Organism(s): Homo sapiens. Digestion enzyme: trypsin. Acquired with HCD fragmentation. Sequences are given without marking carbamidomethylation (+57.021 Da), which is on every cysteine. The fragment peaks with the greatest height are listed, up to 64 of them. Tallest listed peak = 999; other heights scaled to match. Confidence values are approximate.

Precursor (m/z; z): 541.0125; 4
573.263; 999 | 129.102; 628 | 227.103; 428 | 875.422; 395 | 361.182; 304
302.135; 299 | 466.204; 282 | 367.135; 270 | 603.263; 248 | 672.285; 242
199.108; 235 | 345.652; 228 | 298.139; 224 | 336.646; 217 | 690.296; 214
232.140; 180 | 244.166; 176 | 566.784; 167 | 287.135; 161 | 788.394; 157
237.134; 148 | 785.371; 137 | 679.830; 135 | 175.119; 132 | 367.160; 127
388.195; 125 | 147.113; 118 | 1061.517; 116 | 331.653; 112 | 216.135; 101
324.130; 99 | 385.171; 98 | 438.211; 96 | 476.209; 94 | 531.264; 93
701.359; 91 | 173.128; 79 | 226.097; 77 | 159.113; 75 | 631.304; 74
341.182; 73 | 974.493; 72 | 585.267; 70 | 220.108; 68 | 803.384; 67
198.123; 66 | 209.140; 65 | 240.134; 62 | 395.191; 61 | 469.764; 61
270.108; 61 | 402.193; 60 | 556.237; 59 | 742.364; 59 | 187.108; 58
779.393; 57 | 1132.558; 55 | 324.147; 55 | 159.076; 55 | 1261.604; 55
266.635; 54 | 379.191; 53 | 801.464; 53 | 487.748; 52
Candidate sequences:
  (+43.01)-GEHVHSLPEASVSSKPDEGR (99%)
Elemental formula: C89H141N29O34
Monoisotopic mass: 2160.0196 Da
Precursor error: +0.6 ppm
Intensity explained: 77%
Observed mass: 2160.021 Da
Stretches of unproven order: G1-H3
Fragment matches:
175.119: y1
232.140: y2
361.182: y3
476.209: y4
573.263: y5
287.135: y5++
701.359: y6
788.394: y7
875.422: y8
438.211: y8++
974.493: y9
487.748: y9++
1061.517: y10
531.264: y10++
1132.558: y11
566.784: y11++
1261.604: y12
631.304: y12++
679.830: y13++
367.135: b3
466.204: b4
603.263: b5
302.135: b5++
690.296: b6
345.652: b6++
803.384: b7
402.193: b7++
556.237: y5-NH3
672.285: b6-H2O
336.646: b6-H2O++
785.371: b7-H2O
585.267: b11-H2O++
159.076: int AS
159.113: int SV-CO
187.108: int SV
198.123: int SK-H2O
199.108: int PE-CO
209.140: int HV-CO
216.135: int SK
227.103: int PE
237.134: int HV
298.139: int PEA
341.182: int KPD
385.171: int PEAS